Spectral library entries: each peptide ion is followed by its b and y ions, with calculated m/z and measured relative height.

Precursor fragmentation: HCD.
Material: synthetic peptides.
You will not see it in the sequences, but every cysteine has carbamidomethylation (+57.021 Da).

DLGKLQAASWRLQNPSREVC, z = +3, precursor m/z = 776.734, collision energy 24
179.048	35	y_1
229.118	12	b_2
414.235	12	b_4
527.319	18	b_5
655.377	12	b_6
726.414	6	b_7
747.345	6	y_6
766.375	12	y_12(2+)
801.894	24	y_13(2+)
837.412	41	y_14(2+)
901.442	94	y_15(2+)
957.984	100	y_16(2+)
1050.542	18	y_18(2+)

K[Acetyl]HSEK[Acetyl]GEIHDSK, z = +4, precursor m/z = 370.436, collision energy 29
147.113	20	y_1
154.589	2	b_2(2+)
234.145	85	y_2
243.619	18	y_4(2+)
300.161	28	y_5(2+)
308.172	100	b_2
319.166	6	y_8(3+)
347.680	2	b_5(2+)
349.172	41	y_3
364.682	2	y_6(2+)
391.191	2	y_10(3+)
393.193	53	y_7(2+)
395.204	20	b_3
436.877	7	y_11(3+)
478.246	14	y_8(2+)
486.231	58	y_4
524.246	17	b_4
599.315	23	y_5
654.813	2	y_11(2+)
728.357	5	y_6
751.373	2	b_6
785.379	14	y_7

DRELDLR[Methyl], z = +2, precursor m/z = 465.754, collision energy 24
189.135	8	y_1
272.135	2	b_2
302.219	90	y_2
408.240	100	y_6(2+)
417.246	3	y_3
514.262	7	b_4
530.330	3	y_4
629.289	85	b_5
659.372	8	y_5
742.373	7	b_6

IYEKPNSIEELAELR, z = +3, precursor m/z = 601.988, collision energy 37
175.119	36	y_1
277.155	25	b_2
288.203	72	y_2
406.197	7	b_3
416.714	3	b_7(2+)
417.246	26	y_3
488.283	80	y_4
534.292	3	b_4
601.367	61	y_5
635.836	11	y_11(2+)
699.883	11	y_12(2+)
730.409	59	y_6
745.388	3	b_6
764.404	2	y_13(2+)
815.422	6	b_14(2+)
832.420	25	b_7
845.936	2	y_14(2+)
859.452	100	y_7
945.504	5	b_8
972.536	12	y_8
1059.568	17	y_9
1074.547	3	b_9
1173.611	10	y_10
1203.589	3	b_10
1270.664	53	y_11

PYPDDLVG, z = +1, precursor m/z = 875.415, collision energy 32
261.123	56	b_2
473.203	29	b_4
588.230	51	b_5
615.298	100	y_6
701.314	40	b_6
778.362	30	y_7
800.383	24	b_7

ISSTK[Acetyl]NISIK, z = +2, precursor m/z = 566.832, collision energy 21
147.113	28	y_1
201.123	59	b_2
260.197	13	y_2
288.155	2	b_3
347.229	21	y_3
389.203	2	b_4
393.721	2	b_7(2+)
423.258	4	y_7(2+)
460.313	4	y_4
466.774	90	y_8(2+)
510.290	59	y_9(2+)
559.309	4	b_5
574.356	19	y_5
744.461	26	y_6
786.436	7	b_7
845.509	28	y_7
873.468	5	b_8
932.541	100	y_8
986.552	13	b_9
1019.573	76	y_9

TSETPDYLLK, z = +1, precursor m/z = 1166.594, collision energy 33
147.113	12	y_1
189.087	9	b_2
260.197	29	y_2
318.130	28	b_3
373.281	26	y_3
419.177	29	b_4
536.344	64	y_4
631.257	8	b_6
651.371	4	y_5
748.424	100	y_6
794.320	26	b_7
849.472	18	y_7
907.404	20	b_8
978.514	6	y_8
1065.546	6	y_9